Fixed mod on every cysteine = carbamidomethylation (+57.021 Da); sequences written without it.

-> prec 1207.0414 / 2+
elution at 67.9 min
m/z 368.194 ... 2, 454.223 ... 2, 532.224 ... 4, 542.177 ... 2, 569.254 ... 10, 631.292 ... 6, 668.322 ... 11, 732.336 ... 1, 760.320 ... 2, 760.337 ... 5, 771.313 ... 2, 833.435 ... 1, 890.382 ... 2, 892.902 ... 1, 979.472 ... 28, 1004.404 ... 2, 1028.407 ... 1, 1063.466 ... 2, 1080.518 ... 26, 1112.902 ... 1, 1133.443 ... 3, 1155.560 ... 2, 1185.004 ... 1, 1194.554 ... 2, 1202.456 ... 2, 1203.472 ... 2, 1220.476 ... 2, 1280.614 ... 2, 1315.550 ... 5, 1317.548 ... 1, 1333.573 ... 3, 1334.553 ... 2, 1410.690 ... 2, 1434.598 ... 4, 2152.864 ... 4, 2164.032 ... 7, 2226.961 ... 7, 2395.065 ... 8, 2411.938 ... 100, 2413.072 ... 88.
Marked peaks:
* 454.22 = y4
* 569.25 = y5
* 668.32 = y6
* 979.47 = y9
* 1080.52 = y10
* 1063.47 = y19 2+
* 2226.96 = y20
* 532.22 = b5
* 631.29 = b6
* 760.34 = b7
* 1004.40 = b9
* 1133.44 = b10
* 1220.48 = b11
* 1333.57 = b12
* 1434.60 = b13
* 1202.46 = b11-H2O
* 1315.55 = b12-H2O
* 732.34 = a7
* 2413.07 = precursor
Best hit: SVTEDVEEDESITPDVVDSYGK [secure]
Modified residues: none
Formula: C101H157N23O45
Precursor mass error: -0.9 ppm
Backbone bonds with an ion: 13 of 21
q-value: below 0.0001
Residues whose order the peaks leave open: S1-V2, E4-D5, E8-D9, P14-V16, S19-K22

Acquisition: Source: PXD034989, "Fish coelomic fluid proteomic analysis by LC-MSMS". Protein digestion was performed with trypsin. Recorded on timsTOF Pro.